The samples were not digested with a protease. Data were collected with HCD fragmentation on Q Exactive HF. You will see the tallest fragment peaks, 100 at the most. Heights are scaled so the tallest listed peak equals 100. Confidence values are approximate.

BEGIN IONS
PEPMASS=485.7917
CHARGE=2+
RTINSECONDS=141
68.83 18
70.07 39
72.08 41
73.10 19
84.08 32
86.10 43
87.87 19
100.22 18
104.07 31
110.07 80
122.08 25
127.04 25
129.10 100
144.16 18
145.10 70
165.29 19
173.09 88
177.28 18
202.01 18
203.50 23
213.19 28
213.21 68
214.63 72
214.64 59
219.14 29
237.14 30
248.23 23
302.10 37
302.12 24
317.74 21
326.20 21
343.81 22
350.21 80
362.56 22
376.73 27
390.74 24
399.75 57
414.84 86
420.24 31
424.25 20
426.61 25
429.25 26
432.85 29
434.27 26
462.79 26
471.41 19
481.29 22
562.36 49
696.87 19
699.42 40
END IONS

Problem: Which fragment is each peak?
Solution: b2 = 173.09; imm(H) = 110.07; y6^2+ = 350.21; a2 = 145.10; y7^2+ = 399.75; y5 = 562.36; imm(L/I) = 86.10; imm(V) = 72.08; y6 = 699.42; imm(K-17) = 84.08; b8^2+ = 420.24; y2 = 219.14; b7^2+ = 376.73; y4 = 434.27; y7-18^2+ = 390.74; int(HKSK) = 481.29

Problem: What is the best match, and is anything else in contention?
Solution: {"TAVHKSKSL": "almost certain"}

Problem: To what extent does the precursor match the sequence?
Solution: A theoretical m/z of 485.7876 puts the error at +8.4 ppm.